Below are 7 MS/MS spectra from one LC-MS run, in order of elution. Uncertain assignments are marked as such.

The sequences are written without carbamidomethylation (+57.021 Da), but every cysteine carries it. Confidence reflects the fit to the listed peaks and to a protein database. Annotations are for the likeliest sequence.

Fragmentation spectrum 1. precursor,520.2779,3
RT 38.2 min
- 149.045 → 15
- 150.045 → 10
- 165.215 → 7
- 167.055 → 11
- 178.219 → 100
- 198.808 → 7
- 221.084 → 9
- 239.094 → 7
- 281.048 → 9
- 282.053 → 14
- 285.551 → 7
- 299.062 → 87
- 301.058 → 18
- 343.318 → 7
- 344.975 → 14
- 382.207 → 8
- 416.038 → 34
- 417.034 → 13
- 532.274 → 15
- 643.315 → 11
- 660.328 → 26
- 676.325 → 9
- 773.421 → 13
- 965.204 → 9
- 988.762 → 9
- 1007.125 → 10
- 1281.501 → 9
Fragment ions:
532.274  y4
643.315  y5-NH3
660.328  y5
773.421  y6
Top hit: EKSQK[GG]AIQDEIR (prob. 50%); alternatively EK[GG]SQKAIQDEIR (prob. 40%)

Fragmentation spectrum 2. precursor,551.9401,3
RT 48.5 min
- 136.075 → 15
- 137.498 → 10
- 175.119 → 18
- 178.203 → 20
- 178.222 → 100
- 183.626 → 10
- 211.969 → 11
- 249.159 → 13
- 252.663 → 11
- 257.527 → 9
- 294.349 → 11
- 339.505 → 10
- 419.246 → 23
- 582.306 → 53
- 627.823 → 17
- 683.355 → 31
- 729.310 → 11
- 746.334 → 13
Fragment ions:
136.075  Y immonium
175.119  y1
249.159  a2
419.246  y3
582.306  y4
683.355  y5
Top hit: LYHEADK[GG]TYMLR (prob. 90%)

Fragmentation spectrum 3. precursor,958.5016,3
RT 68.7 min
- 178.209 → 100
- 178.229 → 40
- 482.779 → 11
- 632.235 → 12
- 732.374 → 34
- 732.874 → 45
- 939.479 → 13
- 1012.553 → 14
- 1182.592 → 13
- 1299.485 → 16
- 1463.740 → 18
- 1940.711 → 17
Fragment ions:
732.374  y14++
732.874  y14++ M+1
939.479  y9-NH3
1182.592  y11
1463.740  y14
Top hit: LEQLVQEQLK[GG]SPPSPELQGPPSTEK (prob. 60%)

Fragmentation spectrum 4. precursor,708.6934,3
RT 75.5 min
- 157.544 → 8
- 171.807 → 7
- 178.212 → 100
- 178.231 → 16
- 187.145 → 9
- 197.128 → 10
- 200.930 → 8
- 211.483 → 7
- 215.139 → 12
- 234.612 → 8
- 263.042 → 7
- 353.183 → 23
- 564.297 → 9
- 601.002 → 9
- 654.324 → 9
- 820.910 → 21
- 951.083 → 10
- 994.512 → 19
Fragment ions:
215.139  a2
353.183  b3-H2O
564.297  y5
654.324  y11-H2O++
820.910  y14++
994.512  y8
Top hit: ELQLPSMSMLTSK[GG]TSTQK (prob. 60%)

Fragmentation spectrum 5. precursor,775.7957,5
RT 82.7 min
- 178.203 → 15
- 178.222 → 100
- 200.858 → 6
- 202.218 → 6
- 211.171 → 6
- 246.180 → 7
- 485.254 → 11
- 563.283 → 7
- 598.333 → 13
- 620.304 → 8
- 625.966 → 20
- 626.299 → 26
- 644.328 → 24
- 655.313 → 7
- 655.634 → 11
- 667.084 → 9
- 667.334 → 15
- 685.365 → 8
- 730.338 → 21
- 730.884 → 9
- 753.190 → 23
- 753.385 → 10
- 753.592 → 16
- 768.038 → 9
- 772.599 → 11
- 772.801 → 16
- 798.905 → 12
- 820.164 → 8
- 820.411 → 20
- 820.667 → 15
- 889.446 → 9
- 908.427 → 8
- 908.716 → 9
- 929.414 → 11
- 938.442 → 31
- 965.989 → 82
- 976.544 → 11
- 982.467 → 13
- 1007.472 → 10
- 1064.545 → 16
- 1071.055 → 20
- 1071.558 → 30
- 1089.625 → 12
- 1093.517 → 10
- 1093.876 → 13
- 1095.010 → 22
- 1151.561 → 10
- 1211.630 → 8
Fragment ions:
246.180  y2
485.254  b4
598.333  b5
620.304  y10++
625.966  y16+++
626.299  y16+++ M+1
685.365  b6
730.338  y19+++
730.884  b13++
768.038  y20+++
938.442  y16++
1095.010  y19++
1151.561  y20++
1211.630  y31+++
Top hit: GGQK[GG]ISPDTVLHLILPESPGSHEESREYSLEEVK (prob. 90%)

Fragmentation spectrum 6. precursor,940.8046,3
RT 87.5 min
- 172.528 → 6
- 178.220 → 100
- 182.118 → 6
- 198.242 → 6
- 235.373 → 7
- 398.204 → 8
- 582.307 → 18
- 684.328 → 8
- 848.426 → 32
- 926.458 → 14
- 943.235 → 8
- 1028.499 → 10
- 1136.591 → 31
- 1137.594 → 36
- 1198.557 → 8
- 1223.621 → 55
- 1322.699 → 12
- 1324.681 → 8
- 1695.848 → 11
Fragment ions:
582.307  y4
926.458  y7
1136.591  y9
1137.594  y9 M+1
1223.621  y10
1322.699  y11
1324.681  y23++
Top hit: DGGPVTSQESGQK[GG]LVSPLCLAPYFR (prob. 90%)

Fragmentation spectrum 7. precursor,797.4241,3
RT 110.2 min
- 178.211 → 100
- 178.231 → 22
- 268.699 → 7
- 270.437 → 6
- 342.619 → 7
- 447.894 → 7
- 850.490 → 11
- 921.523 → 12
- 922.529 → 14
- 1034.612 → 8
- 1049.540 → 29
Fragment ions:
850.490  b7
921.523  b8
1034.612  b9
1049.540  y9
Top hit: MIHELLLALSGYPGSIFTWNK (prob. 60%)

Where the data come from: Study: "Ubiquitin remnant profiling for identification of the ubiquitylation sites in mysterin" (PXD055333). The sample was taken from Homo sapiens. Conditions of this sample: strain: HEK293T; material: cells; genotype: mysterin RING finger and RZ finger mutant (H4014N/H4509A) overexpression; extract: K-ε-GG ubiquitin remnant peptide enrichment. Digestion was done with trypsin. Data were collected with HCD fragmentation on Orbitrap Fusion Lumos.